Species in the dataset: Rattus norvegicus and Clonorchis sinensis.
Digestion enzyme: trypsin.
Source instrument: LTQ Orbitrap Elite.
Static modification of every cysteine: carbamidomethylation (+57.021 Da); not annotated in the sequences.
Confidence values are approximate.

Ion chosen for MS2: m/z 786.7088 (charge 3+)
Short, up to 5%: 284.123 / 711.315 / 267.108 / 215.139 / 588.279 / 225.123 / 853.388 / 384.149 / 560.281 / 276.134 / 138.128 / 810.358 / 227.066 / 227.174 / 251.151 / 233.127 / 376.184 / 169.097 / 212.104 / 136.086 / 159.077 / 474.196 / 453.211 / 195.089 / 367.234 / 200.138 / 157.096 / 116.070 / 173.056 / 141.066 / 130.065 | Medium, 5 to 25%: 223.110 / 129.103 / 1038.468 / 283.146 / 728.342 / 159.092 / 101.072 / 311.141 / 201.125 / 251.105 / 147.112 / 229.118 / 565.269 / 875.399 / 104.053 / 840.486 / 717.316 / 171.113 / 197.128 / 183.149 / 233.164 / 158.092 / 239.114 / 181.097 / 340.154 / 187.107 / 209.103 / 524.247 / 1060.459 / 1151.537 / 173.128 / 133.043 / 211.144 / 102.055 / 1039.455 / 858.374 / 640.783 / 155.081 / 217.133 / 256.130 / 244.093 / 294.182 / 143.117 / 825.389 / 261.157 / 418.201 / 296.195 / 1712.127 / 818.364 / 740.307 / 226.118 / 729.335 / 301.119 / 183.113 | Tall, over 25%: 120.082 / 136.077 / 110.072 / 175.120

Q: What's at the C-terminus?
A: Arginine, symbol R.

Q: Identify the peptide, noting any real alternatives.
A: SYVTHETQNFIYFYFQDR
Certainty: 99%

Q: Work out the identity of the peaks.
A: 101.072 (Imm-Q); 102.055 (Imm-E); 110.072 (Imm-H); 120.082 (Imm-F); 136.077 (Imm-Y); 158.092 (y1-NH3+); 173.128 (internal VT-CO); 175.120 (y1+); 183.113 (internal VT-H2O); 201.125 (internal VT); 223.110 (a2+); 233.164 (internal FI-CO); 239.114 (internal TH); 244.093 (internal QD); 251.105 (b2+); 261.157 (internal FI); 267.108 (internal HE); 276.134 (internal FQ); 418.201 (y3+); 560.281 (a5+); 565.269 (y4+); 588.279 (b5+); 711.315 (y5-NH3+); 717.316 (b6+); 728.342 (y5+); 818.364 (b7+); 858.374 (y6-NH3+); 875.399 (y6+); 1038.468 (y7+); 1060.459 (b9+); 1151.537 (y8+)

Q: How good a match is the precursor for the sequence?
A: Compared with the calculated m/z (786.6990), the error amounts to +12.4 ppm.

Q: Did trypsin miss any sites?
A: None present.

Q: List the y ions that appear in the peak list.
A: y1, y3, y4, y5, y6, y7 and y8.

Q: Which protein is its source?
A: Dynein light chain (CSKR_102061, A0A8T1MYM0, Clonorchis sinensis), residues 158 to 175; it is shared, with other genes numbering 1.